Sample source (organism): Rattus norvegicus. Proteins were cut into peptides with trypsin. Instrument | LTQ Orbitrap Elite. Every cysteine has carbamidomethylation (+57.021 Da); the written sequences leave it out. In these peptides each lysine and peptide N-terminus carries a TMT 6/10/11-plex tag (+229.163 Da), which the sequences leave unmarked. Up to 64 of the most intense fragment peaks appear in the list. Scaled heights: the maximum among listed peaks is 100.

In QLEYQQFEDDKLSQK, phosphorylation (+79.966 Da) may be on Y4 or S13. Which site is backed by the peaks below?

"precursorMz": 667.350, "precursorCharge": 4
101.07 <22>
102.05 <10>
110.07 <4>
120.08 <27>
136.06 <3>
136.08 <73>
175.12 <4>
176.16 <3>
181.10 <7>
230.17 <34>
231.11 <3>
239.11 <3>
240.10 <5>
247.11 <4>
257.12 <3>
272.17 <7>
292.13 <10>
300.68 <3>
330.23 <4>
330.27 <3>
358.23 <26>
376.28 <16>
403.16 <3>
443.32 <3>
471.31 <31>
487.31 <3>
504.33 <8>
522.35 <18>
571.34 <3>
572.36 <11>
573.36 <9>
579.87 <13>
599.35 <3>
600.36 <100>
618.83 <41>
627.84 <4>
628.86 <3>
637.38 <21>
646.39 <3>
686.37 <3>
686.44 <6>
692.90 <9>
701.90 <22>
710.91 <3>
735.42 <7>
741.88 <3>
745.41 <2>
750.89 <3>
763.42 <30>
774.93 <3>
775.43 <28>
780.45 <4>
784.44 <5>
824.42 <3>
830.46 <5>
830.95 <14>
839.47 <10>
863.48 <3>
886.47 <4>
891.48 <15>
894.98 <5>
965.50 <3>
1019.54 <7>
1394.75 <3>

S13 carries the modification: QLEYQQFEDDKLS[Phospho]QK. Ion(s) b_4 at 763.42, b_5 at 891.48 and b_6 at 1019.54: match for S13, no match for Y4.

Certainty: 0.99
Fragment ions:
101.07  imm. Q
102.05  imm. E
120.08  imm. F
136.08  imm. Y
230.17  whole tag
257.12  internal QQ
292.13  internal YQ
330.23  a_1
358.23  b_1
376.28  y_1
443.32  a_2
471.31  b_2
487.31  y_2-NH3
504.33  y_2
522.35  y_5-H3PO4^2+
571.34  y_5^2+
572.36  a_3
573.36  y_3-H3PO4
579.87  y_6-H3PO4^2+
600.36  b_3
628.86  y_6^2+
637.38  y_7-H3PO4^2+
686.37  y_7^2+
686.44  y_4-H3PO4
701.90  y_8-H3PO4^2+
735.42  a_4
741.88  y_8-H2O^2+
745.41  b_4-H2O
750.89  y_8^2+
763.42  b_4
775.43  y_9-H3PO4^2+
824.42  y_9^2+
839.47  y_10-H3PO4^2+
863.48  a_5
891.48  b_5
1019.54  b_6